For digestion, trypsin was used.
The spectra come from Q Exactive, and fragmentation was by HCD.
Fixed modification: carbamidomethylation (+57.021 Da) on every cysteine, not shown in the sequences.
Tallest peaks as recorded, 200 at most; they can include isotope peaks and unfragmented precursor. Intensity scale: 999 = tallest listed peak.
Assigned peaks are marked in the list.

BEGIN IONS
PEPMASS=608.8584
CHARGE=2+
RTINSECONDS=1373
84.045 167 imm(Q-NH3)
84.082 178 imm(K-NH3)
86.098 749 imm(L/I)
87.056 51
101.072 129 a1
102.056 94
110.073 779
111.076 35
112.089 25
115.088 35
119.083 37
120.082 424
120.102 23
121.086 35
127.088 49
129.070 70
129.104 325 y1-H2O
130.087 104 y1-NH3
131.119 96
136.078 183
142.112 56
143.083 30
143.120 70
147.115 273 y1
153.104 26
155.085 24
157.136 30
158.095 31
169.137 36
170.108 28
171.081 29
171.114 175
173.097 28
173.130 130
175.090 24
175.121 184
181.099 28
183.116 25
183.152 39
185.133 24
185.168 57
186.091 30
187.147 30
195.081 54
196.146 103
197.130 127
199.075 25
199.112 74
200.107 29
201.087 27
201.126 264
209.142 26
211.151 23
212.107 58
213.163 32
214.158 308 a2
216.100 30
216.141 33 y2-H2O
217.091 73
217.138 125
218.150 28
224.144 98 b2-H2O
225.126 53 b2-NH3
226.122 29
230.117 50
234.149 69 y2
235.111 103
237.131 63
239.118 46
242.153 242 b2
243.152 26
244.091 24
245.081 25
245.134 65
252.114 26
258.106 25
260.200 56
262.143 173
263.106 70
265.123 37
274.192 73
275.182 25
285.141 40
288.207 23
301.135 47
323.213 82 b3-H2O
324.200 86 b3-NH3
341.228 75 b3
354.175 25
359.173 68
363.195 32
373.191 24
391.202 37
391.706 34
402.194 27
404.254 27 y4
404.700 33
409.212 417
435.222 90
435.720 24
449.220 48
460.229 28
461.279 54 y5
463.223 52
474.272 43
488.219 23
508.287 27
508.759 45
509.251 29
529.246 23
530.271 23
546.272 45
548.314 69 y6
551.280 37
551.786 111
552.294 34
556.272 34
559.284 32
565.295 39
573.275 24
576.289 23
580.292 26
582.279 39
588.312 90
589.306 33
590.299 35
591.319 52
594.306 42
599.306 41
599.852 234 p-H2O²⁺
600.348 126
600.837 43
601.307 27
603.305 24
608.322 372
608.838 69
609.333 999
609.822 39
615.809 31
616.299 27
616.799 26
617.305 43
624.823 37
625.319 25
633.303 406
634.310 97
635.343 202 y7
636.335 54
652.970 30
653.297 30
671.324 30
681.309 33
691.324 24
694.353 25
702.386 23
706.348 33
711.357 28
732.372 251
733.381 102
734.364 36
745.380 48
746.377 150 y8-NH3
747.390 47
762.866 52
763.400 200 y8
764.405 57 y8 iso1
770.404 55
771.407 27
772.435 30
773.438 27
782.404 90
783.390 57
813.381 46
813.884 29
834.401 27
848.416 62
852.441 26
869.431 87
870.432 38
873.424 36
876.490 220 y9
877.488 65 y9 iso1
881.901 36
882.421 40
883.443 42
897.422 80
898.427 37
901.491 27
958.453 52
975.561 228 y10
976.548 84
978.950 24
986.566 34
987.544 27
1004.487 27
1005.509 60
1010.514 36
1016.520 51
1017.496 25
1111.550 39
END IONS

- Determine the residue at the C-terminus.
  Lysine, symbol K.

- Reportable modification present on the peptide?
  No modifications to list.

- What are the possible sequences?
  QIVIQSSGGLSK, high

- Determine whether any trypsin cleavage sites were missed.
  No site was missed.

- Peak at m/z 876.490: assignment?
  m/z 876.490 is y9: the last 9 residues (IQSSGGLSK), charge 1+.

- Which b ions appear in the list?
  b2 and b3.

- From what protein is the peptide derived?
  Stress-70 protein, mitochondrial (HSPA9, P38646), residues 544 to 555.